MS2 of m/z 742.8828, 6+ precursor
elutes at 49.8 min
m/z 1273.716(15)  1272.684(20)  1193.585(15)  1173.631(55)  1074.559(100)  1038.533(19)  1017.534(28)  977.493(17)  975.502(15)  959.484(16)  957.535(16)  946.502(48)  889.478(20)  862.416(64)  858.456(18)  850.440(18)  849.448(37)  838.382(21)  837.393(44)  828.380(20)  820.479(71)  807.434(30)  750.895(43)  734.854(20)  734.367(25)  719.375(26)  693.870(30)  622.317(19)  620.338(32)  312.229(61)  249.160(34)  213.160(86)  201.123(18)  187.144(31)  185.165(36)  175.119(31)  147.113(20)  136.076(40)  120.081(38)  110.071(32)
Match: ETAHWKPPPWNDVDPPKDTLVSNLTLNFGPQHPAAHGVLR
Confidence: toss-up, 60%
Measured neutral mass: 4451.253 Da
Peak assignments: 110.07 [imm(H)] | 120.08 [imm(F)] | 175.12 [y1] | 620.34 [y12^2] | 693.87 [y13^2] | 750.90 [y14^2] | 807.43 [y15^2] | 820.48 [y8] | 828.38 [b14-H2O^2] | 837.39 [b14^2] | 849.45 [y16-NH3^2] | 957.54 [y9]

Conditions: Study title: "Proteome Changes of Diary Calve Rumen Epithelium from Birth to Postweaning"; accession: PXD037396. The sample was taken from Bos taurus. The sample: strain: Holstein; material: rumen epithelium. Protein cleavage by trypsin. MS instrument: Q Exactive HF | fragmentation: HCD.